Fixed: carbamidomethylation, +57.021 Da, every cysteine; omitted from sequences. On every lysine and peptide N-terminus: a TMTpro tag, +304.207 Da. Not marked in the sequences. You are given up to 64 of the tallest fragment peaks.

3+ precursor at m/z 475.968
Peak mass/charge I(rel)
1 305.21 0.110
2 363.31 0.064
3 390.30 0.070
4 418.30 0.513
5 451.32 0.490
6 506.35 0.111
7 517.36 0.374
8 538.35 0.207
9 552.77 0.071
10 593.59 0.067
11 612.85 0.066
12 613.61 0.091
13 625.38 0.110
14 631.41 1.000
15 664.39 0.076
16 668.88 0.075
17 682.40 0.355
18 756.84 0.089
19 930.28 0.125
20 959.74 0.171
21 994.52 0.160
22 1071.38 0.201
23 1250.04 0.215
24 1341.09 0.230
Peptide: IVNLGSSK
Assignment confidence: 99%
Lower-ranked matches: -
Modified residues: only the fixed ones; Protein match: PHD finger-like domain-containing protein 5A (PHF5A, Q7RTV0); Residues whose order the peaks leave open: none
Annotation: 631.41 -> b3; 418.30 -> b1; 451.32 -> y1; 517.36 -> b2; 682.40 -> y4; 538.35 -> y2; 625.38 -> y3; 305.21 -> whole tag; 664.39 -> y4-H2O; 390.30 -> a1

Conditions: Source species: Homo sapiens. Recorded for this sample: run type: fraction series; extract: whole proteome (no phospho-enrichment); tmt channels: vehicle (DMSO) or ALK inhibitor (AL1), monoculture or coculture with fibroblasts, 4 replicates each; fraction: 01. Proteins were proteolysed with trypsin. Measurements were performed with Q Exactive as the instrument.